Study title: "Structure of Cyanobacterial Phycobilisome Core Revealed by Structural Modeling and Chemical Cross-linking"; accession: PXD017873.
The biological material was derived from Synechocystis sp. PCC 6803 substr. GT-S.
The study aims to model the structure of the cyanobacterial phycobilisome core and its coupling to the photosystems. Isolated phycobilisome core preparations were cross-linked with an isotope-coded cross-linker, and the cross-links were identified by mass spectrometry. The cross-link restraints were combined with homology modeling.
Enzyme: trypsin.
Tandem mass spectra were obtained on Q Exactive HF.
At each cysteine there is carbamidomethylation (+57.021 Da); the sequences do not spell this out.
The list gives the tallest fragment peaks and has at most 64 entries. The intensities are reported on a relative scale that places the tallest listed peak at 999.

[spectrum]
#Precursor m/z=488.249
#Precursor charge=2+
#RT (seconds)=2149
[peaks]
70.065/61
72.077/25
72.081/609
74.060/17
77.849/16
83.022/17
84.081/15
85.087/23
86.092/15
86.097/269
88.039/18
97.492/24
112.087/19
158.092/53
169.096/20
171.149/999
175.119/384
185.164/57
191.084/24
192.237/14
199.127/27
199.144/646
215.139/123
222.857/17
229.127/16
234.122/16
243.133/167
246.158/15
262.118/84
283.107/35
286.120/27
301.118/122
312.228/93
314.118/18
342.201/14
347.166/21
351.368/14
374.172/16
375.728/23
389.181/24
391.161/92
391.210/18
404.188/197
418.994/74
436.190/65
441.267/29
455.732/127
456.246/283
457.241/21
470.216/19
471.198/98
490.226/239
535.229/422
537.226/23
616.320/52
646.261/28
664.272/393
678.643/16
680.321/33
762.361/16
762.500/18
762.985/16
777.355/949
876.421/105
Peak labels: y1 = 175.119, y3 = 347.166, y4 = 404.188, y5 = 535.229, y6 = 664.272, y7 = 777.355, y7++ = 389.181, y8 = 876.421, b2 = 199.144, b3 = 312.228, b4 = 441.267, y1-NH3 = 158.092, y6-H2O = 646.261, a2 = 171.149, internal LE-CO = 215.139, internal LE = 243.133, internal VLE = 342.201, internal LEM = 374.172, imm V = 72.081, imm L/I = 86.097, imm D = 88.039, imm R-NH3 = 112.087
Candidates:
* VVLEMGGDR, 99%
Modifications: none; Chemical formula: C40H70N12O14S; Cleavages seen: 7 of 8; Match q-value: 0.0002; From protein: NAD(P)H-quinone oxidoreductase subunit N (ndhN, P74069); Protein positions: 139-147; Taxon: Synechocystis sp.